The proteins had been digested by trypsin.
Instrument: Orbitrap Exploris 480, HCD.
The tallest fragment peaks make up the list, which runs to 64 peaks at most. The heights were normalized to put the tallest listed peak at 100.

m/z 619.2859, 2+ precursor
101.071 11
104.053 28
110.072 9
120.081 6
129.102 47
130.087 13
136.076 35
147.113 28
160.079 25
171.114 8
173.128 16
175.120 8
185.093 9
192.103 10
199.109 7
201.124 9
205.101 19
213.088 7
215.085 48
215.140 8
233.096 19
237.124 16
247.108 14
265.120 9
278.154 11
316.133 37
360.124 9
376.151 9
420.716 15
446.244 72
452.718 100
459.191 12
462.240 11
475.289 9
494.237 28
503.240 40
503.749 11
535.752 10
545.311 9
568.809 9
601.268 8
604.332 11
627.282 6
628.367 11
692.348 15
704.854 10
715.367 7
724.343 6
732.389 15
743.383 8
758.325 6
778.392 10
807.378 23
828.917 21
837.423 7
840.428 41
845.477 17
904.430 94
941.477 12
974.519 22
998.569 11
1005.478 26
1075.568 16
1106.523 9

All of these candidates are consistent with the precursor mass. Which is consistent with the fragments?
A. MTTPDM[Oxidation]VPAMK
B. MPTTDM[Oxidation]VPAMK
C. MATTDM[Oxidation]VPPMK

MTTPDM[Oxidation]VPAMK (A).

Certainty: 99%
Fragment annotation: 104.053 is imm M; 129.102 is y1-H2O; 130.087 is y1-NH3; 147.113 is y1; 171.114 is int(TP-CO); 185.093 is int(PD-CO); 199.109 is int(TP); 205.101 is a2; 213.088 is int(PD); 215.085 is b2-H2O; 233.096 is b2; 278.154 is y2; 316.133 is b3-H2O; 360.124 is int(PDM[Oxidation]); 420.716 is y8-CH4SO(2+); 446.244 is y4; 452.718 is y8(2+); 459.191 is int(PDM[Oxidation]V); 494.237 is y9-H2O(2+); 503.240 is y9(2+); 545.311 is y5; 627.282 is int(PDM[Oxidation]VPA); 692.348 is y6; 807.378 is y7; 840.428 is y8-CH4SO; 904.430 is y8; 941.477 is y9-CH4SO; 1005.478 is y9; 1106.523 is y10
Apparently also in the isolation window: YTELQESLQK/2 at m/z 619.82, with 265.120 is b2; 475.289 is y4; 604.332 is y5; 732.389 is y6; 845.477 is y7; 974.519 is y8; 1075.568 is y9